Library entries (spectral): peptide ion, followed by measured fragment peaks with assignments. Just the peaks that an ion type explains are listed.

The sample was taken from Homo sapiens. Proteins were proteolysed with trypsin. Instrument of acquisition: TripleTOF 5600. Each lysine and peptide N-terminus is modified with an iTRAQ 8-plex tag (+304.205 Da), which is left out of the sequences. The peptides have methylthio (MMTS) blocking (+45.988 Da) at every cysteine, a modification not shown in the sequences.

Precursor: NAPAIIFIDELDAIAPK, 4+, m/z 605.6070
141.101 | 8 = internal-AP-CO; 169.098 | 4 = internal-AP
229.119 | 8 = internal-ID; 245.078 | 15 = internal-DE
282.181 | 4 = internal-PAI; 300.153 | 6 = internal-LDA
305.210 | 5 = whole tag; 358.162 | 14 = internal-IDE
376.187 | 9 = internal-FID; 419.255 | 29 = b1
451.316 | 40 = y1; 462.290 | 8 = a2
490.290 | 42 = b2; 505.224 | 5 = internal-FIDE
530.357 | 4 = y2-H2O; 548.368 | 100 = y2
587.346 | 5 = b3; 619.403 | 19 = y3
630.388 | 10 = a4; 658.380 | 63 = b4
732.503 | 4 = y4; 743.471 | 13 = a5
771.462 | 66 = b5; 803.520 | 3 = y5
884.552 | 8 = b6; 918.565 | 2 = y6
1031.608 | 15 = b7; 1144.711 | 6 = b8
ID confidence: firm